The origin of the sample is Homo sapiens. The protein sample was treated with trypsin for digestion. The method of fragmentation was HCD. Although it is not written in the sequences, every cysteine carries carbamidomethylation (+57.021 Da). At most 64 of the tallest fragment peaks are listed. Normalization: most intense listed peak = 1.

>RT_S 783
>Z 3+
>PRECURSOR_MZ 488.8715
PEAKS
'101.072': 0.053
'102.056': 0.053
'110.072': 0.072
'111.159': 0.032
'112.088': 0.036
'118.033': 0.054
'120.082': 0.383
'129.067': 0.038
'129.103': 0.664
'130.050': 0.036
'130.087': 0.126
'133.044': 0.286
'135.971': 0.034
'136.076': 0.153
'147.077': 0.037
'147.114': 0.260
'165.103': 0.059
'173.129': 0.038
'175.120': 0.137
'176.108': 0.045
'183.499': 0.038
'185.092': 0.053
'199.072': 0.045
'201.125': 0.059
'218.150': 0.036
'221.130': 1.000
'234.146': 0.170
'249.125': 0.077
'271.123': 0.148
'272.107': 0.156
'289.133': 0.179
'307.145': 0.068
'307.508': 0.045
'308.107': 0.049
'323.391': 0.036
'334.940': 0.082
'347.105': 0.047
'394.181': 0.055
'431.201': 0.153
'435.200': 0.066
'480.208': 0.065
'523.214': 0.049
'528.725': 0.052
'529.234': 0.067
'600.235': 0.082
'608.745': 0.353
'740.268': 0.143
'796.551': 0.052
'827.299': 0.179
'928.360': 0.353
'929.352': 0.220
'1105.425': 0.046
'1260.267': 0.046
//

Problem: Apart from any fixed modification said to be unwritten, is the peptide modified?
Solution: Yes. The peptide carries the following: deamidation on Q10.

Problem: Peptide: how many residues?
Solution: It has 12 residues.

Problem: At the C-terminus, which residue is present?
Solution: Residue: lysine (K).

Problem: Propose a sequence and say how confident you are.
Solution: {"TFCKTSGCCQ[Deamidated]SK": "very strong"}

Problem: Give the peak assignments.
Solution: 120.082 immonium F, 129.103 y1-18, 130.087 y1-17, 133.044 immonium C(cam), 147.114 y1, 221.130 a2, 234.146 y2, 249.125 b2, 289.133 int CK, 308.107 int FC, 523.214 y4, 528.725 y9^2+, 600.235 y10-17^2+, 608.745 y10^2+, 740.268 y6, 827.299 y7, 928.360 y8

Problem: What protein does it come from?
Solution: Aldehyde oxidase (AOX1, Q06278), residues 163 to 174.

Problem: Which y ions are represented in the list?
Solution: y1, y2, y4, y6, y7, y8, y9 and y10.